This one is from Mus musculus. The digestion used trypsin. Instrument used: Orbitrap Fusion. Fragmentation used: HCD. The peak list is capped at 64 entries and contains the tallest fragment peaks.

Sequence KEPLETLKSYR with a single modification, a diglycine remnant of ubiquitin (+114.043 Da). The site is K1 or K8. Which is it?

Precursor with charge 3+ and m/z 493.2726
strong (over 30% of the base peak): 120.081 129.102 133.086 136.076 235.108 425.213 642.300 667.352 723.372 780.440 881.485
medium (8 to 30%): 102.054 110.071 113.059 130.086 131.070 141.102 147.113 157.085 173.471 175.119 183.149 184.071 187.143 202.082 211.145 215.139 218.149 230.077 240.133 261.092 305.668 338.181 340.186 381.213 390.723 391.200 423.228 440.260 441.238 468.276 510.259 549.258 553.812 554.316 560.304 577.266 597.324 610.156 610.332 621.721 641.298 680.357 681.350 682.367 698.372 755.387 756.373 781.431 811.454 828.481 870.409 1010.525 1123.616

y4 at 667.352, y5 at 780.440 and y6 at 881.485: consistent with K8, not with K1. The site is K8, and the peptide is written KEPLETLK[GG]SYR.

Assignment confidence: 0.99
Annotated peaks:
175.119	y1 +R
338.181	y2 +Y
425.213	y3 +S
667.352	y4 +K[GG]
780.440	y5 +L
390.723	y5²⁺
881.485	y6 +T
1010.525	y7 +E
1123.616	y8 +L
468.276	b4
597.324	b5 +E
698.372	b6 +T
811.454	b7 +L
240.133	b2-H2O
680.357	b6-H2O
681.350	b6-NH3
340.186	EPL internal
441.238	PLET internal
554.316	PLETL internal
102.054	imm(E)
136.076	imm(Y)